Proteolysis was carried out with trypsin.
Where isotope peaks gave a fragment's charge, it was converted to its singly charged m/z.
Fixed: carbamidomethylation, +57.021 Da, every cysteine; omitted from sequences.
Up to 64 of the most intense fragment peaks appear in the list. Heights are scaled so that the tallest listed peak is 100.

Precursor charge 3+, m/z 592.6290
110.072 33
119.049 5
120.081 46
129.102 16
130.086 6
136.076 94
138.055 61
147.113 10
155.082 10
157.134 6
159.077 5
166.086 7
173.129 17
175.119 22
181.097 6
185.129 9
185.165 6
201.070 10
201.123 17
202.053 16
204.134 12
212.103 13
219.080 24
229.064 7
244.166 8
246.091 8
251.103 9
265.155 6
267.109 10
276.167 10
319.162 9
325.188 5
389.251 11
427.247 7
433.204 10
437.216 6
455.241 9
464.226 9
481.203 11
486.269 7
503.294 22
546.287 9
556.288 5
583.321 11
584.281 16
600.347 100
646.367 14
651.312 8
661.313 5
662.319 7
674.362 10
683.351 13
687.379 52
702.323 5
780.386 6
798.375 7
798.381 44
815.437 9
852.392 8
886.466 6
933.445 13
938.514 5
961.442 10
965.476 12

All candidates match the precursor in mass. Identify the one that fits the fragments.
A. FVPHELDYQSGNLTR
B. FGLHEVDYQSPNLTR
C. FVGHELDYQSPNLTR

Answer: B, FGLHEVDYQSPNLTR.

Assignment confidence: 99%
Fragment assignments: 175.119 -> y1, 276.167 -> y2, 389.251 -> y3, 503.294 -> y4, 600.347 -> y5, 687.379 -> y6, 815.437 -> y7, 455.241 -> b4, 584.281 -> b5, 683.351 -> b6, 798.375 -> b7, 961.442 -> b8, 486.269 -> y4-NH3, 583.321 -> y5-NH3, 427.247 -> a4, 556.288 -> a5, 933.445 -> a8, 212.103 -> internal PN, 267.109 -> internal HE, 325.188 -> internal PNL, 437.216 -> internal GLHE, 481.203 -> internal HEVD, 110.072 -> immonium H, 120.081 -> immonium F, 136.076 -> immonium Y